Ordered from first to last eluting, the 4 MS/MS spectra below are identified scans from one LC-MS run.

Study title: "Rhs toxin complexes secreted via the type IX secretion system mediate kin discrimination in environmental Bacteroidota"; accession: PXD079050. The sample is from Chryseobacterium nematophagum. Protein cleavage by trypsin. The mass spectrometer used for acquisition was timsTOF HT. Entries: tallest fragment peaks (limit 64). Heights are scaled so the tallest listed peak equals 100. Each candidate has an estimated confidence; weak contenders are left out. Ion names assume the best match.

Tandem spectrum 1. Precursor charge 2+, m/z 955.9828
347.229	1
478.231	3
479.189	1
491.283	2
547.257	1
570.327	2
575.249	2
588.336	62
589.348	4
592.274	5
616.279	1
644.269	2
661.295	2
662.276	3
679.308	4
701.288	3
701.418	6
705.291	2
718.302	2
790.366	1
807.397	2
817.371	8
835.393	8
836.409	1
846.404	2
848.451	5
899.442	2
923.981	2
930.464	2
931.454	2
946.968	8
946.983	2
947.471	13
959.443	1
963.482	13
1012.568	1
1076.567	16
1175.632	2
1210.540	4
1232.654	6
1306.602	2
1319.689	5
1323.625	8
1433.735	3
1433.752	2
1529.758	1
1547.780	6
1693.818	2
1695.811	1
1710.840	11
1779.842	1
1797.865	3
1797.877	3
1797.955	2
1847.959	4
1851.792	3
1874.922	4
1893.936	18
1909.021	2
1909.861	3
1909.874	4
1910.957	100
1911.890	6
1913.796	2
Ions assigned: y3 +TVK = 347.229, y5 +GS = 491.283, y6 +P = 588.336, y7 +I = 701.418, y8 +M[Oxidation] = 848.451, y9 +D = 963.482, y10 +L = 1076.567, y11 +V = 1175.632, y12 +G = 1232.654, y13 +S = 1319.689, y14 +N = 1433.735, y15 +N = 1547.780, y16 +Y = 1710.840, y17 +S = 1797.865, y17²⁺ = 899.442, b4 = 478.231, b5 +N = 592.274, b6 +S = 679.308, b8 +GV = 835.393, b11 +LDM[Oxidation] = 1210.540, b12 +I = 1323.625, y6-H2O = 570.327, y10-CH4SO = 1012.568, y15-H2O = 1529.758, y16-NH3 = 1693.818, y17-H2O = 1779.842, b5-NH3 = 575.249, b6-H2O = 661.295, b6-NH3 = 662.276, b9-H2O = 930.464, b9-NH3 = 931.454, b12-NH3 = 1306.602, a8 = 807.397, parent-CH4SO²⁺ = 923.981, parent-H2O²⁺ = 946.968, parent-NH3²⁺ = 947.471, parent = 1910.957, internal-SYNN = 479.189
Best match: ISYNNSGVLDM[Oxidation]IPGSTVK
Confidence: confident
Alternative assignments: none found

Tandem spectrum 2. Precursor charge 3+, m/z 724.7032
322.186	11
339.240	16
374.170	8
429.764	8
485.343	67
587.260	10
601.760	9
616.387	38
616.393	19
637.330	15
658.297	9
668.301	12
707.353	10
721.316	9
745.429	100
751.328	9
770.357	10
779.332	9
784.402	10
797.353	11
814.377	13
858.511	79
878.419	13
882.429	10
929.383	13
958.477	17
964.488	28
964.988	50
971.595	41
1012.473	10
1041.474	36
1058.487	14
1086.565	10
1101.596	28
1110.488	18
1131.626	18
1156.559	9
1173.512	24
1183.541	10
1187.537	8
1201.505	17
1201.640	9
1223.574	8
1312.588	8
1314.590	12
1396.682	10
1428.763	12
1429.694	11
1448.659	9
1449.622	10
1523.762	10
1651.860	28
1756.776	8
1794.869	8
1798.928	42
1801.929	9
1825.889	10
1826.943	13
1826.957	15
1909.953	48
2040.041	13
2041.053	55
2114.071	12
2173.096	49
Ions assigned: y4 = 485.343, y5 +M = 616.387, y6 +E = 745.429, y7 +I = 858.511, y7²⁺ = 429.764, y8 +L = 971.595, y9 +C[Carbamidomethyl] = 1131.626, y12 +DNY = 1523.762, y13 +K = 1651.860, y14 +F = 1798.928, y15²⁺ +E = 964.488, y16 +I = 2041.053, b8 = 1041.474, b9 +C[Carbamidomethyl] = 1201.505, b10 +L = 1314.590, y15-H2O = 1909.953, a9 = 1173.512, internal-PIK = 339.240, y15²⁺ isotope = 964.988
Best match: MIEFKDNYC[Carbamidomethyl]LIEMPIKK
Confidence: confident
Alternative assignments: none found

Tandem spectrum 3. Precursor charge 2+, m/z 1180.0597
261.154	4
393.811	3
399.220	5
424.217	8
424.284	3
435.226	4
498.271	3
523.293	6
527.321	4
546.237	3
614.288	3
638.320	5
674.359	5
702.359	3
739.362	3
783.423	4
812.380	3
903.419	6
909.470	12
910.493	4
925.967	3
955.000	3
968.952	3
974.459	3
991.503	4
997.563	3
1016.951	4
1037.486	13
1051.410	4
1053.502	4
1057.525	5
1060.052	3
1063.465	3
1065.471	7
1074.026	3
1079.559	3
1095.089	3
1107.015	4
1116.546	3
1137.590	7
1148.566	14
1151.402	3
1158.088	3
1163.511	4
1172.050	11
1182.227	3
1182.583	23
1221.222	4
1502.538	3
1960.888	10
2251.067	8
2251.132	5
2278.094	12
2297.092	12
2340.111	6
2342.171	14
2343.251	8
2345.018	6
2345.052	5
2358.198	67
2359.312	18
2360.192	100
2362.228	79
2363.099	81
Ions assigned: y2 +NK = 261.154, y3 +Y = 424.217, y4 +V = 523.293, y5 +D = 638.320, y6 +T = 739.362, y8 +GL = 909.470, y10 +LD = 1137.590, y17 = 1960.888, y18²⁺ +I = 1037.486, b4 = 399.220, b5 +K = 527.321, b6 +M[Oxidation] = 674.359, b8 +ND = 903.419, b10²⁺ +GM = 546.237, b20²⁺ = 1107.015
Best match: LGDIKM[Oxidation]NDGMMLDGLTDVYNK
Confidence: fairly confident
Alternative assignments: none found

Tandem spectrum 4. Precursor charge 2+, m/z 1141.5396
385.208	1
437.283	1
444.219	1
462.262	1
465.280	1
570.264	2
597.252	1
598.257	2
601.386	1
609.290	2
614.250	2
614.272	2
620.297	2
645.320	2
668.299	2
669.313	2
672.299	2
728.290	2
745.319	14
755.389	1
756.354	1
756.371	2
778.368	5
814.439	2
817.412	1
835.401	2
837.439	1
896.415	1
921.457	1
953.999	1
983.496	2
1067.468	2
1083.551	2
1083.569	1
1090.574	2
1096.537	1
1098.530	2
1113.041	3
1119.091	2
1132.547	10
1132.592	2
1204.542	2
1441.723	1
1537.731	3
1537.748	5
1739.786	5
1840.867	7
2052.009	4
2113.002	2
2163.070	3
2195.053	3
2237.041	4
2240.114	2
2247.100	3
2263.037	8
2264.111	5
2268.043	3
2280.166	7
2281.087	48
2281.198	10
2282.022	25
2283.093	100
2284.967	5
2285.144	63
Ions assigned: y4 = 462.262, y5 +M[Oxidation] = 609.290, y6 +F = 756.354, y8 +IN = 983.496, y13 = 1537.748, y18 = 2052.009, b6 = 614.272, b7 +M = 745.319, b6-NH3 = 597.252, b7-NH3 = 728.290, parent-H2O²⁺ = 1132.547
Best match: DDLVGNMPTEQVINFM[Oxidation]SVEK
Confidence: fairly confident
Alternative assignments: none found